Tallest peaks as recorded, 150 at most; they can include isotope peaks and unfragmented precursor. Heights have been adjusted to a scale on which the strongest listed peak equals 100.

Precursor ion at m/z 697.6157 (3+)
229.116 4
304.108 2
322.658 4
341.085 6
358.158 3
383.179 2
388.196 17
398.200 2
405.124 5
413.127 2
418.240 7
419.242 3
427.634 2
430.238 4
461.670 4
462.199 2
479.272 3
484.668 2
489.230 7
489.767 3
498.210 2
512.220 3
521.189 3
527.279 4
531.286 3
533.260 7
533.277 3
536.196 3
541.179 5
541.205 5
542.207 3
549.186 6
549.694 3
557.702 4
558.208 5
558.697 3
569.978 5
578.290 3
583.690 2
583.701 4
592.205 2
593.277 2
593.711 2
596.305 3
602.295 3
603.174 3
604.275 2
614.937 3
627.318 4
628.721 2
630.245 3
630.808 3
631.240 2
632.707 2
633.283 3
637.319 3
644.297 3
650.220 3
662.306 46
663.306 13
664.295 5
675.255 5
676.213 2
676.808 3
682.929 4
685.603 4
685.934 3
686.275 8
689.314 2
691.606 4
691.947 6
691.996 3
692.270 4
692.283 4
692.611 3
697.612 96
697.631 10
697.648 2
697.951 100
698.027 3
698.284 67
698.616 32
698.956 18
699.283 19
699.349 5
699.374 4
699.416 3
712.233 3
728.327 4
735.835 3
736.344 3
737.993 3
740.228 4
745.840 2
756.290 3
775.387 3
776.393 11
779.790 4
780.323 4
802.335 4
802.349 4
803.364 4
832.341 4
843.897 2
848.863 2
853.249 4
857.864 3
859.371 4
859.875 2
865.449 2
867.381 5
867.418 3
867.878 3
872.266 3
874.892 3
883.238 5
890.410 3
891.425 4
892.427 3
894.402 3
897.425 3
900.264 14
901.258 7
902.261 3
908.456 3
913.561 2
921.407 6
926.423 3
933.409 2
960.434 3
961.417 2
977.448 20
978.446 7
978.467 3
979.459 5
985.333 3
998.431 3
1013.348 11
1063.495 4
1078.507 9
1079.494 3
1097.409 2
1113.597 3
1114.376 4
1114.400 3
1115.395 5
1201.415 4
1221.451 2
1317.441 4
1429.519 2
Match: C[+57.0215]SQ[-17.0265]EDHC[+57.0215]LTSDLEDDRK
Confidence: fair
Peak annotations: internal-DL (229.116); y5-H2O++ (322.658); b3-H2O (341.085); internal-DLE (358.158); y6++ (388.196); y3 (418.240); y3 isotope (419.242); internal-C[+57.0215]LTS (462.199); y8++ (489.230); y4 (533.260); b9-NH3++ (549.186); b9++ (557.702); b9++ isotope (558.208); b10-H2O++ (592.205); y10++ (596.305); b5 (603.174); y5-H2O (644.297); b11-NH3++ (650.220); y5 (662.306); y5 isotope (663.306); precursor-H2O+++ (691.606); precursor-NH3+++ (691.947); precursor-NH3+++ isotope (692.283); precursor-NH3+++ 2nd isotope (692.611); precursor+++ (697.612); precursor+++ isotope (697.951); precursor+++ 2nd isotope (698.284); precursor+++ 3rd isotope (698.616); a6 (712.233); y12-H2O++ (735.835); b6 (740.228); y6 (775.387); b13++ (779.790); y13++ (802.349); y14-H2O++ (857.864); a7 (872.266); b7-NH3 (883.238); y7 (890.410); b7 (900.264); y8-NH3 (960.434); y8 (977.448); y8 isotope (978.446); b8 (1013.348); y9 (1078.507); b9 (1114.400); b10 (1201.415); b12 (1429.519)

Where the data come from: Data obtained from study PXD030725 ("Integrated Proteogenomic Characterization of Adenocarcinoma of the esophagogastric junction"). Source species: Homo sapiens. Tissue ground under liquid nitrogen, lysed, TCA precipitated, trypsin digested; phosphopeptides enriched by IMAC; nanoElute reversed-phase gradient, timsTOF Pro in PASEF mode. Sample conditions: material: esophagogastric junction tissue. Proteolysis was carried out with trypsin.